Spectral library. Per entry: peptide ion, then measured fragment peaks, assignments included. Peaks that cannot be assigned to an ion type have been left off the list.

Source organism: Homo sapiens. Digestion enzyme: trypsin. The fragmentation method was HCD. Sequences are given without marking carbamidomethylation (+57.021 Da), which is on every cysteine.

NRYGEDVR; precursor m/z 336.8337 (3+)
102.06   19 = imm. E
112.09   4 = imm. R-NH3
136.08   42 = imm. Y
158.09   5 = y1-NH3
175.12   35 = y1
187.07   4 = int GE
254.12   17 = b2-NH3
271.15   23 = b2
274.19   100 = y2
389.21   46 = y3
434.21   6 = b3
447.73   5 = y7^2+
463.24   3 = a4
491.24   24 = b4
500.25   16 = y4-H2O
518.26   7 = y4
557.27   8 = y5-H2O
575.28   12 = y5
603.25   4 = b5-NH3
620.28   4 = b5
Probability correct: 99%

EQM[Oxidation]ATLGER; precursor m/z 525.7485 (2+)
102.06   16 = a1
175.12   25 = y1
219.08   7 = int M[Oxidation]A
240.10   55 = b2-H2O
258.11   16 = b2
361.18   60 = y3
387.13   85 = b3-H2O
388.19   7 = y7-H2O^2+
397.20   12 = y7^2+
452.22   5 = y8-H2O^2+
474.27   48 = y4
557.30   11 = y5-H2O
575.31   100 = y5
646.35   99 = y6
729.39   22 = y7-CH4SO
793.39   41 = y7
Probability correct: 99%

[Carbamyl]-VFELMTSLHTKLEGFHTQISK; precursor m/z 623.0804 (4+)
120.08   100 = imm. F
129.10   16 = y1-H2O
143.08   32 = b1
147.11   14 = y1
215.14   29 = int EL-CO
234.14   21 = y2
243.13   15 = int EL
249.12   46 = int FE-CO
277.12   73 = int FE
290.15   24 = b2
347.23   10 = y3
390.20   15 = int FEL
419.19   16 = b3
439.23   9 = int TSLH
576.34   16 = y5
609.66   10 = y16^3+
653.34   10 = y17^3+
695.38   9 = y6-H2O
713.39   12 = y6
754.41   10 = y13-H2O^2+
763.41   19 = y13^2+
913.99   26 = y16^2+
914.49   34 = y16^2+ isotope
917.48   14 = y8
979.51   19 = y17^2+
980.01   26 = y17^2+ isotope
1036.05   10 = y18^2+
1036.55   15 = y18^2+ isotope
1046.53   13 = y9
1159.61   13 = y10
1388.75   10 = y12
1389.76   10 = y12 isotope
Probability correct: 99%

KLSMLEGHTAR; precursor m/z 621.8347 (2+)
110.07   4 = imm. H
175.12   24 = y1
219.08   12 = int SM
224.18   5 = b2-H2O
225.16   4 = b2-NH3
242.19   13 = b2
246.16   4 = y2
347.20   6 = y3
484.27   4 = y4
501.24   5 = y9^2+
541.29   48 = y5
557.79   5 = y10^2+
573.35   4 = b5
670.33   36 = y6
783.41   33 = y7
914.45   25 = y8
1001.48   100 = y9
1114.56   31 = y10
Probability correct: 99%